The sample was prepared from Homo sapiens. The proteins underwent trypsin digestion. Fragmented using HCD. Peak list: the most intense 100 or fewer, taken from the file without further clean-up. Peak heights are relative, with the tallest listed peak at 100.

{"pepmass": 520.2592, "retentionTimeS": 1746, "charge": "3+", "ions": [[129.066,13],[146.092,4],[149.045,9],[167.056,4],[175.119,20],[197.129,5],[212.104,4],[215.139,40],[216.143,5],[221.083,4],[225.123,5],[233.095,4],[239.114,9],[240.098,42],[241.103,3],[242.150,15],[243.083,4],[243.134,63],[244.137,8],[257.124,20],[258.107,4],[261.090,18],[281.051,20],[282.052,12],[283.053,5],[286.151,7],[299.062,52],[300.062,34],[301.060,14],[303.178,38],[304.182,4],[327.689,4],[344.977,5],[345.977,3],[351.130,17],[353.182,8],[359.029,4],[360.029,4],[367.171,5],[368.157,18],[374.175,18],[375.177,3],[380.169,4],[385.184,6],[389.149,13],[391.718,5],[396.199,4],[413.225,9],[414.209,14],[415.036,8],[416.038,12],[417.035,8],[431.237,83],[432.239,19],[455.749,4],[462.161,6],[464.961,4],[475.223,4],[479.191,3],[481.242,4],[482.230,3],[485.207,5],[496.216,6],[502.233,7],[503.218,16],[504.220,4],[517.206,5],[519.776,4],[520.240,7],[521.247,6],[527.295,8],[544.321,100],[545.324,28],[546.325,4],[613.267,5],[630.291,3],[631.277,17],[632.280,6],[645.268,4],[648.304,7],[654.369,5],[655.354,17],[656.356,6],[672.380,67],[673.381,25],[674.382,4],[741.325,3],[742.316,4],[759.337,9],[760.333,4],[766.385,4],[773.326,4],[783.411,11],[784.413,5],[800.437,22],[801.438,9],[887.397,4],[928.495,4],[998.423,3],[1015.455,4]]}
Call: LQ(deam)MEQQQQLQQR [80%] / LQMEQ(deam)QQQLQQR [20%]
Same sequence; the site is what is uncertain.
Precursor neutral mass: 1557.756 Da
Fragment ions for the leading candidate: [(175.119, "y1"), (215.139, "a2"), (216.143, "a2 M+1"), (225.123, "b2-H2O"), (233.095, "internal-Q(deam)M-CO"), (240.098, "internal-EQ-H2O"), (241.103, "internal-EQ-H2O M+1"), (242.150, "internal-QL"), (243.134, "b2"), (244.137, "b2 M+1"), (257.124, "internal-QQ"), (258.107, "internal-EQ"), (261.090, "internal-Q(deam)M"), (286.151, "y2-NH3"), (303.178, "y2"), (304.182, "y2 M+1"), (374.175, "b3"), (375.177, "b3 M+1"), (385.184, "internal-QQQ"), (389.149, "internal-MEQ"), (413.225, "y3-H2O"), (414.209, "y3-NH3"), (431.237, "y3"), (432.239, "y3 M+1"), (475.223, "a4"), (485.207, "b4-H2O"), (503.218, "b4"), (504.220, "b4 M+1"), (517.206, "internal-MEQQ"), (527.295, "y4-NH3"), (544.321, "y4"), (545.324, "y4 M+1"), (546.325, "y4 M+2"), (613.267, "b5-H2O"), (631.277, "b5"), (632.280, "b5 M+1"), (655.354, "y5-NH3"), (656.356, "y5-NH3 M+1"), (672.380, "y5"), (673.381, "y5 M+1"), (674.382, "y5 M+2"), (741.325, "b6-H2O"), (759.337, "b6"), (760.333, "b6 M+1"), (783.411, "y6-NH3"), (784.413, "y6-NH3 M+1"), (800.437, "y6"), (801.438, "y6 M+1"), (887.397, "b7"), (928.495, "y7"), (998.423, "b8-NH3"), (1015.455, "b8")]